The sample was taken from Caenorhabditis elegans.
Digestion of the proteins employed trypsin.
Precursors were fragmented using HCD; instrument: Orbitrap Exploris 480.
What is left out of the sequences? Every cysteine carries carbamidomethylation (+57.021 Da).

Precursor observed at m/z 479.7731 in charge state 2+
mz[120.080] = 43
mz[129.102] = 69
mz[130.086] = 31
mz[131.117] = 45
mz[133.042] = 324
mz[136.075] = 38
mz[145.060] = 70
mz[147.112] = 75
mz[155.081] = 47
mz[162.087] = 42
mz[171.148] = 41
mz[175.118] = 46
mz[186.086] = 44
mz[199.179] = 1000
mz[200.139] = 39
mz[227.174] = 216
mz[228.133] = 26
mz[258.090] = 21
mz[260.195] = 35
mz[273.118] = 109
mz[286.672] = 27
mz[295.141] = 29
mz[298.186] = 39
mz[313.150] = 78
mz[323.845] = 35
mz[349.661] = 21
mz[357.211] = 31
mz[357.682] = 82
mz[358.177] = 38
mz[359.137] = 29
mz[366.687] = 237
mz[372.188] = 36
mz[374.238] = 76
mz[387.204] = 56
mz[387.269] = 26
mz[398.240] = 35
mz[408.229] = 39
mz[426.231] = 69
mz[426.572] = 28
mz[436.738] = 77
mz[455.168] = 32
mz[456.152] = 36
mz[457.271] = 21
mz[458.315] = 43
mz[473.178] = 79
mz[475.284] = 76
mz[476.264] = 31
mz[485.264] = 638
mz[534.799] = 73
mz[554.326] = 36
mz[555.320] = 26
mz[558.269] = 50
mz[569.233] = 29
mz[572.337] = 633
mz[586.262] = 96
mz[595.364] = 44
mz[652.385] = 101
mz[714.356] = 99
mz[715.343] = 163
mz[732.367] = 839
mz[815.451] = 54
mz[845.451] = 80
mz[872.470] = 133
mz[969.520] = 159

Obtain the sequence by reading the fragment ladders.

Precursor at m/z 479.7731 and 2+, hence neutral mass 957.532 Da.

For the y series, read from the C-terminus and start from water plus a proton (19.018):
y1 147.112: +128.094 = K
y2 260.195: +113.083 = L/I
y3 374.238: +114.043 = N
y4 475.284: +101.046 = T
y5 572.337: +97.053 = P
y6 732.367: +160.030 = C(+57.02)
y7 845.451: +113.084 = L/I
How far from the last y ion to MH+? 113.09 = L/I

In the b series, reading runs from the N-terminus and begins at a proton (1.007):
b2 227.174: +226.167 = a mass that would fit L/I + L/I
b3 387.204: +160.030 = C(+57.02)

With a calculated mass of 957.532 Da, LICPTNLK is the matched peptide. Note that the steps do not separate L from I.

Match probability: 99%
Annotated peaks: 129.102 is y1-H2O, 130.086 is y1-NH3, 133.042 is Imm-C(cam), 147.112 is y1, 199.179 is a2, 200.139 is NL-CO internal, 227.174 is b2, 228.133 is NL internal, 258.090 is CP internal, 260.195 is y2, 286.672 is y5²⁺, 313.150 is PTN internal, 357.211 is y3-NH3, 357.682 is y6-H2O²⁺, 358.177 is y6-NH3²⁺, 359.137 is CPT internal, 366.687 is y6²⁺, 374.238 is y3, 387.204 is b3, 426.231 is PTNL internal, 457.271 is y4-H2O, 473.178 is CPTN internal, 475.284 is y4, 554.326 is y5-H2O, 572.337 is y5, 714.356 is y6-H2O, 715.343 is y6-NH3, 732.367 is y6, 845.451 is y7